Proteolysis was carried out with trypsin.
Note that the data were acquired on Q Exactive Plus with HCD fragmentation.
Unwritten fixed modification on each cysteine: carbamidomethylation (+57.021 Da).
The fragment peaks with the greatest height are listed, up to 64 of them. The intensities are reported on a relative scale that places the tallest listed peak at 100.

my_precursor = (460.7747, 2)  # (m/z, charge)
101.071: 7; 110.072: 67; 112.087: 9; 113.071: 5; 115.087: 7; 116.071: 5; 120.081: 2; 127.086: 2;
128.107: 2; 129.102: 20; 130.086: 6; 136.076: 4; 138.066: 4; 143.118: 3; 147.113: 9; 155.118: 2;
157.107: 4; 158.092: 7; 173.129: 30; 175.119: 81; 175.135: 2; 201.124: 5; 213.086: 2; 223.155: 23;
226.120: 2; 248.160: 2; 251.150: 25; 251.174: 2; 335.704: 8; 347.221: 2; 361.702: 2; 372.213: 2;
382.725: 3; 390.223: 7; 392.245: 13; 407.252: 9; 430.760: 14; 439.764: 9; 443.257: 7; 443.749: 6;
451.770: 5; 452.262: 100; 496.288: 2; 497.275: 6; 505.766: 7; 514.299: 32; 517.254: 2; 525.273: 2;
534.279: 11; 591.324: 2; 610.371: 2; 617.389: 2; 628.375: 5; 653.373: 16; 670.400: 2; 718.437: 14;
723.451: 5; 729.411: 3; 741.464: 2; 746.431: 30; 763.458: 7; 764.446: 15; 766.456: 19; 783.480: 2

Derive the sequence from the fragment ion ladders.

Precursor (2+) at m/z 460.7747: neutral mass 919.535 Da.

y ions read from the C-terminal end; the starting point is water plus a proton (19.018):
y1 175.119: +156.101 = R
y 514.299: +339.180 = a gap that this step does not resolve
y 670.400: +156.101 = R
y 783.480: +113.080 = L/I
Subtract the last y ion from the whole peptide (MH+): 137.06 = H

b series (read from the N-terminus; start 1.007, a proton):
b2 251.150: +250.143 = a gap that may be H + L/I (this step gives no order)
b3 407.252: +156.102 = R
b5 617.389: +210.137 = a gap that may be L/I + P (this step gives no order)
b6 746.431: +129.042 = E
Going from the last b ion to the whole peptide (MH+ minus water): 156.10 = R

Combined: HLR<gap 210.137>ER. These steps give only the mass of each gap. Any L could be I.

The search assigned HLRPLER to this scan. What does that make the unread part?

- PL: calculated 210.137, observed 210.137
Whole peptide: calculated 919.535 Da, measured 919.535.

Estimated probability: 99%
Fragment ions: precursor-NH3++ 452.262, y1+ 175.119, Imm-H 110.072, y4+ 514.299, b6+ 746.431, b2+ 251.150, a2+ 223.155, y6-NH3+ 766.456, y5-NH3+ 653.373, a6+ 718.437, y6++ 392.245, Imm-R-NH3 112.087, b3+ 407.252, y5++ 335.704, y1-NH3+ 158.092, b3-NH3+ 390.223, y4-NH3+ 497.275, precursor-H2O++ 451.770, y1-H2O+ 157.107, b6-NH3+ 729.411, y5+ 670.400, y4-H2O+ 496.288, y6+ 783.480, b5+ 617.389